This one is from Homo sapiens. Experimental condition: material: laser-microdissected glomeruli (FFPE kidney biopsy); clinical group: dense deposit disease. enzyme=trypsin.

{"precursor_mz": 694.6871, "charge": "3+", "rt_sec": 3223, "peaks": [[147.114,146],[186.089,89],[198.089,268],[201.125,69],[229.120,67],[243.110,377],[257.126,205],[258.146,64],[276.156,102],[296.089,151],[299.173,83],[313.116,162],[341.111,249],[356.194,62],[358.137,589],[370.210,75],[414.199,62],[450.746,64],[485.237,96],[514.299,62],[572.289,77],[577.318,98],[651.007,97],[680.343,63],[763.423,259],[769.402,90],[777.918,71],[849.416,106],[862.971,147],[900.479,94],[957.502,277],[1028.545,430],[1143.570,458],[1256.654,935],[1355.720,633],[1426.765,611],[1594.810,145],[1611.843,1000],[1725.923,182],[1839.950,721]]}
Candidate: (+57.02)-GQDLGQAVLDAGHSVSTLEK
Assignment confidence: fair, 70%
Fragment ions:
y1: 147.114
internal GQ: 186.089
internal DL-CO: 201.125
internal DL: 229.120
b2: 243.110
internal GQA: 257.126
y2-H2O: 258.146
y2: 276.156
internal LGQ: 299.173
b3-NH3: 341.111
internal GQAV: 356.194
b3: 358.137
internal LGQA: 370.210
internal QDLG: 414.199
y8 2+: 450.746
y11 2+: 572.289
y5: 577.318
y7: 763.423
y15-NH3 2+: 769.402
y15 2+: 777.918
y17 2+: 862.971
y8: 900.479
y9: 957.502
y10: 1028.545
y11: 1143.570
y12: 1256.654
y13: 1355.720
y14: 1426.765
y16-NH3: 1594.810
y16: 1611.843
y18: 1839.950